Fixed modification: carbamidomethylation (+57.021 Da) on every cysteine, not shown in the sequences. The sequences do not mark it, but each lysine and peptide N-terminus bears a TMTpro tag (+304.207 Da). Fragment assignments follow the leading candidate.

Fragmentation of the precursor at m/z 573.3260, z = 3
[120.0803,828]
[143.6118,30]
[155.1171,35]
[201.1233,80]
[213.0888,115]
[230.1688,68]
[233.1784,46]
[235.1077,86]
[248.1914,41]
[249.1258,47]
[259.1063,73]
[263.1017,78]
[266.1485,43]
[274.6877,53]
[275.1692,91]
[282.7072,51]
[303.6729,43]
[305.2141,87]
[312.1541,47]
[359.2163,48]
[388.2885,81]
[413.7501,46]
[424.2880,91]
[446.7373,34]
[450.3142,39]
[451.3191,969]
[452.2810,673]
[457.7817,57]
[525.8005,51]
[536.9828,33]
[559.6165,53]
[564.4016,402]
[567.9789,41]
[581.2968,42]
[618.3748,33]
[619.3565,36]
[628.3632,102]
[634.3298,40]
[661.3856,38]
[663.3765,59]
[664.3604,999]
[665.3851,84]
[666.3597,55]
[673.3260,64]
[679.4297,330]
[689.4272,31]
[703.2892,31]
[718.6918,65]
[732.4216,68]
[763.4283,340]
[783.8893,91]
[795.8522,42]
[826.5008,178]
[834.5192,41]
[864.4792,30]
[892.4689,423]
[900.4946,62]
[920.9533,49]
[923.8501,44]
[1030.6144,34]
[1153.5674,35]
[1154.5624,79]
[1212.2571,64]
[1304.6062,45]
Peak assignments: {"y(1) +K": 451.3191, "y(2) +I": 564.4016, "y(2)++": 282.7072, "y(3) +D": 679.4297, "y(4) +F": 826.5008, "y(4)++": 413.7501, "b(1) +F": 452.2810, "b(3) +PD": 664.3604, "b(4) +V": 763.4283, "b(5) +E": 892.4689, "b(7) +FD": 1154.5624, "a(1)": 424.2880, "a(5)": 864.4792, "int. FD-CO": 235.1077, "int. FD": 263.1017, "int. PDV": 312.1541, "int. PDVEFD": 703.2892, "F immonium": 120.0803, "intact tag": 305.2141}
Putative peptide: FPDVEFDIK (99%)
Precursor error: -1.3 ppm; Matched intensity: 70%; Backbone bonds with an ion: 7 of 8; Organism: Homo sapiens; Measured neutral mass: 1716.956 Da; Specificity: one end was not made by the enzyme; Stretches of unproven order: P2-D3

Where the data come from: The sample derives from Homo sapiens. Conditions of this sample: run type: fraction series; material: spinal cord tissue; extract: high-pH reversed-phase peptide fraction; fraction: 86. Protease: trypsin. Spectra were recorded on Orbitrap Astral using HCD fragmentation.